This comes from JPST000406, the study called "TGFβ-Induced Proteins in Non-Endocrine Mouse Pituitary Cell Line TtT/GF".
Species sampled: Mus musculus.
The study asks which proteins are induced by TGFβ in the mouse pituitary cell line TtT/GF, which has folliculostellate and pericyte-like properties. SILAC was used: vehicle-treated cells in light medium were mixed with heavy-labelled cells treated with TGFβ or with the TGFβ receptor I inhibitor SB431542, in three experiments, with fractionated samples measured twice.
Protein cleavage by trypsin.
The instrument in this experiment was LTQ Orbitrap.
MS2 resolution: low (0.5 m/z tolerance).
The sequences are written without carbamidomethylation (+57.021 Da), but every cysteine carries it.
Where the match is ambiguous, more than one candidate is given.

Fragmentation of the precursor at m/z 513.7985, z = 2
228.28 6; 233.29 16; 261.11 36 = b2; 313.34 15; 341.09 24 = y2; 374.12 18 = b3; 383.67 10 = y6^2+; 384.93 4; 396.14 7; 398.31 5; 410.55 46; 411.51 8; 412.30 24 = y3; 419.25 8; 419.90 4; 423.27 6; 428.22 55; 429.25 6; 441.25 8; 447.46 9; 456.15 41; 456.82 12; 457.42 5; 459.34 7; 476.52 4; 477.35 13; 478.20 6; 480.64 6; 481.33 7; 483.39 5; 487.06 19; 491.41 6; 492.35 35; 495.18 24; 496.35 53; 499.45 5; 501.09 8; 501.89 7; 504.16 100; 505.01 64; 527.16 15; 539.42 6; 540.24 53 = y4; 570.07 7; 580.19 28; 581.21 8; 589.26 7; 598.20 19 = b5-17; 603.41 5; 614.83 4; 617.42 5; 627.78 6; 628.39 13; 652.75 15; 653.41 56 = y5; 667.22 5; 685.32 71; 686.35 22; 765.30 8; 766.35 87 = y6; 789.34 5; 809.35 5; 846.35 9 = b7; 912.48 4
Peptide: LFIIQACR(+6.02)
Probability: 50%
Not ruled out: IFIIQACR(+6.02) - 50%
The sequence fits with Ile and with Leu.
Precursor neutral mass: 1025.582 Da